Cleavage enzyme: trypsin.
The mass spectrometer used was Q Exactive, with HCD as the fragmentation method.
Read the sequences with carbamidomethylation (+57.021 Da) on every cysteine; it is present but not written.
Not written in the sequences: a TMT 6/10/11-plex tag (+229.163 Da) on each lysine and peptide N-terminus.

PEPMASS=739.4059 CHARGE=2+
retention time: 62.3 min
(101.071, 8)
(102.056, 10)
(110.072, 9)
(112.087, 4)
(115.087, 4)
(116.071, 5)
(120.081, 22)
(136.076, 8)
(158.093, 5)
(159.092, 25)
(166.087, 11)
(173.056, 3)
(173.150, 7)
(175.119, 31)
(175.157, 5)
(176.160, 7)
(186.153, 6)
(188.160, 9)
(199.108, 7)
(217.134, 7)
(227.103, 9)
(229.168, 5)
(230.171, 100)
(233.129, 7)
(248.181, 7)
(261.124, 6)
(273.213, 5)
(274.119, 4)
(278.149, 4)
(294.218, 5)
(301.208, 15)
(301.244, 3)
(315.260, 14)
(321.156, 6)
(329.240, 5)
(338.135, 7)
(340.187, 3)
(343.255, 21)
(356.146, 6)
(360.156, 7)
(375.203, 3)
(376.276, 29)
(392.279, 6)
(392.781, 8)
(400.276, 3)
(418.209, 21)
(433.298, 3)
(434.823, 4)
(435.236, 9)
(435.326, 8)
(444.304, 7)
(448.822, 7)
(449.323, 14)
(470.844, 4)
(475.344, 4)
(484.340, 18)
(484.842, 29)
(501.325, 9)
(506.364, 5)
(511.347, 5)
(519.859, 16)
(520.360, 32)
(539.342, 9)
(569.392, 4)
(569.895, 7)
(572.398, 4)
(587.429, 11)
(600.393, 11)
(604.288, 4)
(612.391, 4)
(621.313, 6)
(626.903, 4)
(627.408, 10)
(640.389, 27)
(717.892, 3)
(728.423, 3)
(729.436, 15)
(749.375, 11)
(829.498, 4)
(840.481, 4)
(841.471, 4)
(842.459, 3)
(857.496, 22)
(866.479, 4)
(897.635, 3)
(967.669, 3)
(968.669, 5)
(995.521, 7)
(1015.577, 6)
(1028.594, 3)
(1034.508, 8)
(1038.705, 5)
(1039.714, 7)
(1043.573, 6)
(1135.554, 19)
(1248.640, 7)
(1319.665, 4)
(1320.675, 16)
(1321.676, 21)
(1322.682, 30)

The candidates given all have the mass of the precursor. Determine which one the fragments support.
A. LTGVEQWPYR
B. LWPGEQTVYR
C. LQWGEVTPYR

Select A (LTGVEQWPYR). Ion matches (b and y): 13 for A, 3 for B and 5 for C.

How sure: firm
Fragment ions: {"Q immonium": 101.071, "E immonium": 102.056, "R-NH3 immonium": 112.087, "Y immonium": 136.076, "y1-NH3": 158.093, "W immonium": 159.092, "y1": 175.119, "whole tag": 230.171, "a1": 315.260, "y2-NH3": 321.156, "b1": 343.255, "y3-NH3": 418.209, "y3": 435.236, "b2": 444.304, "b3": 501.325, "a4": 572.398, "b4": 600.393, "y4-NH3": 604.288, "y4": 621.313, "b5": 729.436, "y5": 749.375, "a6": 829.498, "b6": 857.496, "a7": 1015.577, "y8": 1034.508, "b7": 1043.573, "y9": 1135.554}